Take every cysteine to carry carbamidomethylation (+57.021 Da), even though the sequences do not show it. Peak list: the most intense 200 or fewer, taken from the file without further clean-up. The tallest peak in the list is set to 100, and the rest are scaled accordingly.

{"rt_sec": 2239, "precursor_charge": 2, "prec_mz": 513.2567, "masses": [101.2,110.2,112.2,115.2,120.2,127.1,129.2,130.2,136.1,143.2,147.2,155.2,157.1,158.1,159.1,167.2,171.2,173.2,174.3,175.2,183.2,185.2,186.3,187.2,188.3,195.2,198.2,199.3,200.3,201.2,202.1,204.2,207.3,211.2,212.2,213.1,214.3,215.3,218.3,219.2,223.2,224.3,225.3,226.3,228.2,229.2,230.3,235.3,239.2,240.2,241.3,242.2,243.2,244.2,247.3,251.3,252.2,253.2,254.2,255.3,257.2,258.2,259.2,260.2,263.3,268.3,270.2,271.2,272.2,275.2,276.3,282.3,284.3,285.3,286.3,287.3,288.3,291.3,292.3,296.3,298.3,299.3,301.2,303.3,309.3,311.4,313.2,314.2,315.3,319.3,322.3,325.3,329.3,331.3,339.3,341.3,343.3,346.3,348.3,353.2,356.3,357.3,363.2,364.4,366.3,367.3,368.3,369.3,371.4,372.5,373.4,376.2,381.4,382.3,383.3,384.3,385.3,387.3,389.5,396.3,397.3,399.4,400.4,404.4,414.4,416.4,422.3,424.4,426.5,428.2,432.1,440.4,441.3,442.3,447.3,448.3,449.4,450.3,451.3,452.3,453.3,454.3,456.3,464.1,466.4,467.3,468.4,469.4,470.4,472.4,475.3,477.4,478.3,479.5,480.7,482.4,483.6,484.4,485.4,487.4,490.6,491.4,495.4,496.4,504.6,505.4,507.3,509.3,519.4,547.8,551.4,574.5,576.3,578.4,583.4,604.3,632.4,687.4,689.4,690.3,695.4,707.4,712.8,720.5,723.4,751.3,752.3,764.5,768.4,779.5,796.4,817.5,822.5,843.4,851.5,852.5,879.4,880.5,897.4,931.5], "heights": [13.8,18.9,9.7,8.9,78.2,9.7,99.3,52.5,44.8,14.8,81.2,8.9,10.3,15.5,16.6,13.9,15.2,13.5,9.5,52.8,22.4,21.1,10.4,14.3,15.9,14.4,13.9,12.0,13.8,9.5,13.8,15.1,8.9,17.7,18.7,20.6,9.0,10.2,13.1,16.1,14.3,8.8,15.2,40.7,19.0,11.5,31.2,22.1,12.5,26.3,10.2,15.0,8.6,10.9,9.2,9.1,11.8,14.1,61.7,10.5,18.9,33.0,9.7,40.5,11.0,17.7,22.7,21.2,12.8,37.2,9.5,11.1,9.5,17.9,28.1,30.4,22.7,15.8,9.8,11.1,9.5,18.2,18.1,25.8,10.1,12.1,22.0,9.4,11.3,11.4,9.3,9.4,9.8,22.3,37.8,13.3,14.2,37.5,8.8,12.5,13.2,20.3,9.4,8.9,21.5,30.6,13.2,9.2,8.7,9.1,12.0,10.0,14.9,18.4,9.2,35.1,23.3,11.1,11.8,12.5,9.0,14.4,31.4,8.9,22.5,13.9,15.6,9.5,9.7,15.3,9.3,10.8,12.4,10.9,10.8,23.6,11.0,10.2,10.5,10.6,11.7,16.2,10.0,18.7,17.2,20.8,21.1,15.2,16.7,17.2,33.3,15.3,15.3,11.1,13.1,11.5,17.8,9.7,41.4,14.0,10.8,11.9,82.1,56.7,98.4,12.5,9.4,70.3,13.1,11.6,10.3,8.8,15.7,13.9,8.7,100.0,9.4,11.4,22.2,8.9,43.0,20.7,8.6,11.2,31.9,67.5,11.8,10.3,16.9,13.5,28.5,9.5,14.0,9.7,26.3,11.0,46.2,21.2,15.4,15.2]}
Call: (+26.02)-RYEEFQK [65%]
Assigned peaks: 120.2 [immonium F]; 136.1 [immonium Y]; 147.2 [y1]; 155.2 [a1]; 183.2 [b1]; 257.2 [y2-18]; 275.2 [y2]; 346.3 [b2]; 422.3 [y3]; 447.3 [a3]; 475.3 [b3]; 504.6 [parent-18^2]; 604.3 [b4]; 751.3 [b5]; 752.3 [b5 13C]; 843.4 [y6]; 879.4 [b6]; 880.5 [b6 13C]

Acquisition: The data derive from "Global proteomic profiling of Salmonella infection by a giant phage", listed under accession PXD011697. Recorded for this sample: organism: Salmonella enterica serovar Typhimurium; material: cells; medium: M9CA medium with glucose. The proteins had been digested by trypsin. These spectra were measured on Orbitrap Fusion Lumos. Fragments were measured at unit resolution, so match them within 0.5 m/z.